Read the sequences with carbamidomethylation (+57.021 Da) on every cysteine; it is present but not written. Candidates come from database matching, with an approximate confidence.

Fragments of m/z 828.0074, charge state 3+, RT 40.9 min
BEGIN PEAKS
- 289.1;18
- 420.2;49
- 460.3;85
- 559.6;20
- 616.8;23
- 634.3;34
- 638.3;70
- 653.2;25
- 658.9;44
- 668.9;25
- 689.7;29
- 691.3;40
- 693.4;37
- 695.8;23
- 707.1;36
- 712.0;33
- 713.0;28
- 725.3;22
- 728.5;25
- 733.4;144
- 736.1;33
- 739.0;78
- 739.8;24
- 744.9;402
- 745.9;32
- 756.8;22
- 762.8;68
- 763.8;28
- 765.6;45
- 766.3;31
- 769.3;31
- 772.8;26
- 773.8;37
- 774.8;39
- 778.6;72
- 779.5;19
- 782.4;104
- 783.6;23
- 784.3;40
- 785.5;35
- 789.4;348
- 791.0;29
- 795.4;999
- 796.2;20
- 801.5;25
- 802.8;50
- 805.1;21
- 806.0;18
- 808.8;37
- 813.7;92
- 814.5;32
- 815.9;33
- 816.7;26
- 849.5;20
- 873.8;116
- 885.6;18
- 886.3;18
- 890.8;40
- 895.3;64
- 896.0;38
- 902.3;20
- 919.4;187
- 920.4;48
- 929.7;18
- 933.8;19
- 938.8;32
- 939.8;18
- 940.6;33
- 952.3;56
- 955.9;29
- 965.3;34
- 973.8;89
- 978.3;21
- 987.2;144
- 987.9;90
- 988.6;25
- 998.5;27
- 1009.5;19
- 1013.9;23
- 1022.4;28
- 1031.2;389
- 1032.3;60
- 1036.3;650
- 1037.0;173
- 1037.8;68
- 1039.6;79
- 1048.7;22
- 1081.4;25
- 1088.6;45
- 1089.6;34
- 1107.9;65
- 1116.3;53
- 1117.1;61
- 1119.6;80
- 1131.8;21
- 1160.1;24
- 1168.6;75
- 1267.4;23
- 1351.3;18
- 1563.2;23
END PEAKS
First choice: LRADS(+79.97)ISEEADS(+79.97)EPESSVLCK
Match confidence: 0.95
Competing matches: LRADSIS(+79.97)EEADS(+79.97)EPESSVLCK, probability 0.05
Modifications: phosphorylation on S5 and phosphorylation on S12; Molecular formula: C94H158N26O46P2S; Calculated monoisotopic mass: 2481.0019 Da; Precursor error: -0.6 ppm; Source protein: Bromodomain and WD repeat-containing protein 1 (Brwd1, Q921C3); Protein positions: 1778-1798; Observed mass: 2481.000 Da
Annotated peaks (best match):
- 420.2: y(3)
- 460.3: y(8)++
- 616.8: y(11)-H3PO4++
- 634.3: b(11)++
- 638.3: b(6)-H3PO4
- 668.9: b(12)-H3PO4++
- 693.4: y(6)
- 733.4: b(13)-H3PO4++
- 782.4: b(13)++
- 795.4: precursor-H3PO4+++
- 873.8: y(15)++
- 895.3: b(15)++
- 919.4: y(8)
- 920.4: y(8) isotope
- 952.3: b(8)
- 973.8: b(17)-NH3++ or b(17)-H2O++
- 1013.9: y(17)++
- 1022.4: y(18)-H3PO4++
- 1039.6: b(19)-H3PO4++
- 1081.4: b(9)
- 1088.6: b(19)++
- 1119.6: b(20)-H3PO4++
- 1168.6: b(20)++
- 1267.4: b(11)

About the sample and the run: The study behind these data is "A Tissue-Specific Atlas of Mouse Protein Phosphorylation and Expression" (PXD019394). The sample under study is from Mus musculus. Proteolysis was carried out with trypsin. Which instrument and fragmentation? LTQ Orbitrap and CID. Fragment masses are of low resolution, good to about 0.5 m/z.